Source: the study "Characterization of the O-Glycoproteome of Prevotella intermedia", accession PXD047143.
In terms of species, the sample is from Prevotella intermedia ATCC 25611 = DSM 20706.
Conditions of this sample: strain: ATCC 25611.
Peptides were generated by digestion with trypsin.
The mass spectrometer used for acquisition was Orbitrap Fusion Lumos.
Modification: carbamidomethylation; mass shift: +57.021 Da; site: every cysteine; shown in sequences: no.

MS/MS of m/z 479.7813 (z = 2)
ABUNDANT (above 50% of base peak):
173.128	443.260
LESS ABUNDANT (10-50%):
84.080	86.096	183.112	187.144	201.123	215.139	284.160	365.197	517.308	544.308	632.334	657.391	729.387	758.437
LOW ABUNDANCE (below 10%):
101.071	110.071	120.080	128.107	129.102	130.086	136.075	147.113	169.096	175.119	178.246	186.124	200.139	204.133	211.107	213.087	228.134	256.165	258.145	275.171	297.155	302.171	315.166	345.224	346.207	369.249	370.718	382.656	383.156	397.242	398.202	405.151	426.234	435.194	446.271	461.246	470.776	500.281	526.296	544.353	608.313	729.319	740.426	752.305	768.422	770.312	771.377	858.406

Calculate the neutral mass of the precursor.
Subtract 1.00728 from the m/z and multiply the result by 2: 957.548 Da.

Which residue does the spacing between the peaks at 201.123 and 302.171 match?
A difference of 101.048 is observed; it matches threonine (T), residue mass 101.048.

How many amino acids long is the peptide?
Residues: 9.

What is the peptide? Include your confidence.
1. SLTITPAQK (high, 99%)

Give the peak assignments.
147.113: y1, 275.171: y2, 346.207: y3, 443.260: y4, 544.308: y5, 657.391: y6, 758.437: y7, 201.123: b2, 302.171: b3, 129.102: y1-H2O, 130.086: y1-NH3, 258.145: y2-NH3, 426.234: y4-NH3, 526.296: y5-H2O, 740.426: y7-H2O, 370.718: y7-H2O(2+), 183.112: b2-H2O, 284.160: b3-H2O, 397.242: b4-H2O, 173.128: a2, 470.776: prec-H2O(2+), 169.096: int. PA, 187.144: int. LT-CO, 215.139: int. LT, 297.155: int. PAQ, 398.202: int. TPAQ, 84.080: imm(K-NH3), 86.096: imm(L/I), 101.071: imm(Q)

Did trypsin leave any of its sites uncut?
Zero.

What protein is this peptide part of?
Adhesin (CUC04_01100, A0A2G9IEB8), residues 676 to 684; the same sequence is also encoded elsewhere (other genes: 7).

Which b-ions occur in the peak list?
b2 and b3.

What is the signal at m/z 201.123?
The ion observed at m/z 201.123 is b2. It represents the first 2 residues (SL), charge 1+.